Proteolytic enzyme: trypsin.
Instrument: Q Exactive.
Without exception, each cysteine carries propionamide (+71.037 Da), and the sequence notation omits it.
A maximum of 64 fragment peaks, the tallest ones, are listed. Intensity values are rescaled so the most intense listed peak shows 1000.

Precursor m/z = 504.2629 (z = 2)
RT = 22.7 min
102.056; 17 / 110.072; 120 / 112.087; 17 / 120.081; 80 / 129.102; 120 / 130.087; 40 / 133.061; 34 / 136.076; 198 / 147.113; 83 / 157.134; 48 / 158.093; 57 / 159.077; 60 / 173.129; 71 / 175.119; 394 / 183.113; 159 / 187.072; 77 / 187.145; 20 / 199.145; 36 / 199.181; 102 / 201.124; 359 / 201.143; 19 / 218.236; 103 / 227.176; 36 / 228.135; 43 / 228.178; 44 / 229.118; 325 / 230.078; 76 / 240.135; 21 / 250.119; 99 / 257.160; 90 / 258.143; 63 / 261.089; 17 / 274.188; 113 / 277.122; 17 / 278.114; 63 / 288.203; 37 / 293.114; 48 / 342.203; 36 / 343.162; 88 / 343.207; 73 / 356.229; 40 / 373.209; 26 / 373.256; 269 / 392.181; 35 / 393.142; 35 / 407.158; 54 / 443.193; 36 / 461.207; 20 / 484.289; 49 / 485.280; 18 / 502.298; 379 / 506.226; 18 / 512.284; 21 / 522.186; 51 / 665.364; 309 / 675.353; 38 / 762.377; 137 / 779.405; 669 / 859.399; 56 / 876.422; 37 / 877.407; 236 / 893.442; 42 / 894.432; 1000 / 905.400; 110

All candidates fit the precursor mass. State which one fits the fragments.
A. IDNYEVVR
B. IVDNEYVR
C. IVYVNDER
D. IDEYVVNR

Answer A: IDNYEVVR. The b and y ion matches total 10 for A, 3 for B, 2 for C and 4 for D.

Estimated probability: 99%
Fragment assignments: E immonium = 102.056, R-NH3 immonium = 112.087, Y immonium = 136.076, y1-NH3 = 158.093, y1 = 175.119, int VV = 199.145, a2 = 201.124, b2 = 229.118, int DN = 230.078, int NY-CO = 250.119, y2-NH3 = 257.160, y2 = 274.188, int NY = 278.114, int YE = 293.114, b3 = 343.162, y3-NH3 = 356.229, y3 = 373.256, int YEV = 392.181, int DNY = 393.142, int NYE = 407.158, y4-H2O = 484.289, y4 = 502.298, b4 = 506.226, int DNYE = 522.186, y5 = 665.364, y6-NH3 = 762.377, y6 = 779.405, y7-H2O = 876.422, y7-NH3 = 877.407, y7 = 894.432